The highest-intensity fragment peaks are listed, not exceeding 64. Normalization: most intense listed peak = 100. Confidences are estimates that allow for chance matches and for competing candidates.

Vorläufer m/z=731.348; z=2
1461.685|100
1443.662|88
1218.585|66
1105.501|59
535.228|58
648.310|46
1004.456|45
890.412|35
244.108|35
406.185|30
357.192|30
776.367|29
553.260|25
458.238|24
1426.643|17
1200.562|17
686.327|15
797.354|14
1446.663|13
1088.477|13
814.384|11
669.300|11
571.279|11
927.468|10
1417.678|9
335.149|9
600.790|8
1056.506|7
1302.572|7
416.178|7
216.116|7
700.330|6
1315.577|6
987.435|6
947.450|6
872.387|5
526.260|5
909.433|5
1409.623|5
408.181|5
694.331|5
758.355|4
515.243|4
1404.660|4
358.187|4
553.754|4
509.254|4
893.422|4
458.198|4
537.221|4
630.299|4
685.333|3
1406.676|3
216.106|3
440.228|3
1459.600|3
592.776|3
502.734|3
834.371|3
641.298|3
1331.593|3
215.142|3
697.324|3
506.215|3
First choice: GWITNNQIEAC(cam)R, 0.99
Modified residues: carbamidomethylation on C11
Elemental formula: C61H96N20O20S
Theoretical neutral mass: 1460.6830 Da
Cleavages seen: 10 of 11
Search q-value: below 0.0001
Protein match: Large ribosomal subunit protein uL16 (rplP, B2UMT2)
Position in protein: 41-52
Precursor neutral mass: 1460.681 Da
Matched peaks: prec 1461.69; y10 1218.59; y9 1105.50; y4 535.23; y5 648.31; y8 1004.46; y7 890.41; b2 244.11; y3 406.19; b3 357.19; y6 776.37; y9++ 553.26; b4 458.24; y10-H2O 1200.56; b6 686.33; b7-NH3 797.35; y9-NH3 1088.48; b7 814.38; b6-NH3 669.30; b8 927.47; y2 335.15; y10-H2O++ 600.79; b9 1056.51; a2 216.12; y8-NH3 987.44; y11-NH3++ 694.33; y6-H2O 758.36; y11 1404.66; internal TNNQ 458.20; y5-H2O 630.30; b4-H2O 440.23; y8++ 502.73
Likely co-fragmented peptide: SEAQVIGDRDPQF/2 at m/z 731.35, with b4 416.18; b5 515.24; y7 834.37; y8 947.45

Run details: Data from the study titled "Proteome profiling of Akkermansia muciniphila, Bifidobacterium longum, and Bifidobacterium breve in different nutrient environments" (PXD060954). The sample was sourced from Akkermansia muciniphila ATCC BAA-835. Cell pellets lysed in 8 M urea, reduced, FASP alkylation and trypsin digestion, C18 ZipTip desalting; nanoElute C18 (25 cm Aurora) separation on a timsTOF Pro in positive DDA-PASEF mode; spectral counting (NSAF) quantification. Protease used: trypsin. The instrument was timsTOF Pro.